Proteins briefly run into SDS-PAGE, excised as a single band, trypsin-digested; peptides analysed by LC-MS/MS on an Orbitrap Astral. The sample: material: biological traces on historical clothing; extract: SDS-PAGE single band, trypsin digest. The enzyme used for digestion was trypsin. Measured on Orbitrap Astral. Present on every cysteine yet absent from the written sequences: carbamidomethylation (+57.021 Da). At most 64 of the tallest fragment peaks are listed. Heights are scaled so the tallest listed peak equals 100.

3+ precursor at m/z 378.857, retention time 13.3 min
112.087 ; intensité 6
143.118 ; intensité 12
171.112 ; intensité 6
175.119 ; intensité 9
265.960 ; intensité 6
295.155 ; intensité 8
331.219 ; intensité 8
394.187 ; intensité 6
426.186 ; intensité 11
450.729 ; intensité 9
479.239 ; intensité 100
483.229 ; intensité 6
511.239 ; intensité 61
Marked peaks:
175.119,y1 +R
331.219,y2 +R
295.155,y4²⁺ +EE
426.186,y6²⁺ +M[Oxidation]D
511.239,y8²⁺ +GI
171.112,b2 +IG
394.187,y6-CH4SO²⁺
479.239,y8-CH4SO²⁺
143.118,a2
112.087,immonium R-NH3
Suggested sequence: IGIM[Oxidation]DEERR
Assignment confidence: very high
Explained intensity: 91%
Cleavages seen: 6 of 8
Order not shown by the fragments: M4-D5